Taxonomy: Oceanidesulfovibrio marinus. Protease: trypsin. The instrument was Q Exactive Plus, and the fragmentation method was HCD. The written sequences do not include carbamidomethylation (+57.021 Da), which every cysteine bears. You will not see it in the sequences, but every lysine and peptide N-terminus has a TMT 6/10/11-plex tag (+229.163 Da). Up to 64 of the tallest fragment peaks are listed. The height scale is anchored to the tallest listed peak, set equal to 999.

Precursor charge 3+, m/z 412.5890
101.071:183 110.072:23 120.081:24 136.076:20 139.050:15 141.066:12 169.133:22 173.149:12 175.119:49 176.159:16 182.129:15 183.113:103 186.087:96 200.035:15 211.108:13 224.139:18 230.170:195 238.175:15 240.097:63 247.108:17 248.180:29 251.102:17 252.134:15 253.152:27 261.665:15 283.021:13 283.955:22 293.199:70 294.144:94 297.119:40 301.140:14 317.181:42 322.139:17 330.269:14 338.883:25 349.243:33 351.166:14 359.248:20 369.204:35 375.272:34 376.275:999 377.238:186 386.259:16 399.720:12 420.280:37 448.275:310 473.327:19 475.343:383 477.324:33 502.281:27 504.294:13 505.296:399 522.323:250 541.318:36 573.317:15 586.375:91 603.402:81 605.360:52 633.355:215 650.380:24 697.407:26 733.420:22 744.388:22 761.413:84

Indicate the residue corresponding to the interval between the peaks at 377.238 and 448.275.
A gap of 71.037 fits alanine (A), residue mass 71.037.

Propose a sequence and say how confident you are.
FAGQQVK (confidence 0.99)

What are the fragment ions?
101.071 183 imm(Q)
110.072 23 ?
120.081 24 imm(F)
136.076 20 ?
139.050 15 ?
141.066 12 ?
169.133 22 ?
173.149 12 ?
175.119 49 ?
176.159 16 ?
182.129 15 ?
183.113 103 ?
186.087 96 internal GQ
200.035 15 ?
211.108 13 ?
224.139 18 ?
230.170 195 tag ion
238.175 15 y(2)²⁺
240.097 63 ?
247.108 17 ?
248.180 29 ?
251.102 17 ?
252.134 15 ?
253.152 27 ?
261.665 15 ?
283.021 13 ?
283.955 22 ?
293.199 70 ?
294.144 94 ?
297.119 40 ?
301.140 14 ?
317.181 42 ?
322.139 17 ?
330.269 14 ?
338.883 25 ?
349.243 33 a(1)
351.166 14 ?
359.248 20 y(1)-NH3
369.204 35 ?
375.272 34 ?
376.275 999 y(1)
377.238 186 b(1)
386.259 16 ?
399.720 12 ?
420.280 37 a(2)
448.275 310 b(2)
473.327 19 ?
475.343 383 y(2)
477.324 33 ?
502.281 27 ?
504.294 13 ?
505.296 399 b(3)
522.323 250 ?
541.318 36 ?
573.317 15 ?
586.375 91 y(3)-NH3
603.402 81 y(3)
605.360 52 a(4)
633.355 215 b(4)
650.380 24 ?
697.407 26 ?
733.420 22 a(5)
744.388 22 b(5)-NH3
761.413 84 b(5)

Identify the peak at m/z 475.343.
Identity of m/z 475.343: y(2) - the last 2 residues (VK), charge 1+.

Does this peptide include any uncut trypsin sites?
No, none.

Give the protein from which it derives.
Large ribosomal subunit protein bL27 (rpmA, A0A6P1ZJZ6), residues 26 to 32.

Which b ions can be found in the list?
b1, b2, b3, b4 and b5.